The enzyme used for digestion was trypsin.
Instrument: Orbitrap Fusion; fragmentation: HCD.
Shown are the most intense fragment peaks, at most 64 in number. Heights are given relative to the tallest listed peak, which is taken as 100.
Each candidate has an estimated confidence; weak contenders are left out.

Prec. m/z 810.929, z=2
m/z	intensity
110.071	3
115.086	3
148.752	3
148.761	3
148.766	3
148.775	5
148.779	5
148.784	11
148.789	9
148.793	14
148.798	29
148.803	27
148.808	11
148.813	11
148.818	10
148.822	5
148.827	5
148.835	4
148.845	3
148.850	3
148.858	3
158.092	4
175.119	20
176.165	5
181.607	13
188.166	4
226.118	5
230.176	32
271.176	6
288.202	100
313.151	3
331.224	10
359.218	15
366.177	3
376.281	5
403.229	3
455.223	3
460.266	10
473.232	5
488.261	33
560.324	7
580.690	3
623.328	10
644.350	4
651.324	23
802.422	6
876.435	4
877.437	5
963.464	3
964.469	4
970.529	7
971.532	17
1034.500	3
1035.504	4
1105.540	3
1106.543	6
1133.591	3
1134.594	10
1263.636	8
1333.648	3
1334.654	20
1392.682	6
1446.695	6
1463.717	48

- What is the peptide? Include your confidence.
  1. [TMT6plex]-EEYPQSAAIDLR 99%

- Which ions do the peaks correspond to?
  y2 (288.20) | b2 (488.26) | b3 (651.32) | y1 (175.12) | b1 (359.22) | a3 (623.33) | a1 (331.22) | a2 (460.27) | y9 (970.53) | prec-NH3^2+ (802.42) | y2-NH3 (271.18) | int. PQ (226.12) | y1-NH3 (158.09) | b5 (876.44) | b6 isotope (964.47) | b7 isotope (1035.50) | b8 (1105.54) | b10 (1333.65) | b6 (963.46) | y10 (1133.59) | int. PQS (313.15) | b7 (1034.50) | y3 (403.23) | int. PQSAA (455.22)

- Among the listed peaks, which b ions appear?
  b1, b2, b3, b5, b6, b7, b8 and b10.

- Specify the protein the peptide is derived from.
  Glutamate decarboxylase alpha (gadA, P58228), residues 88 to 99 (shared; other genes: 1).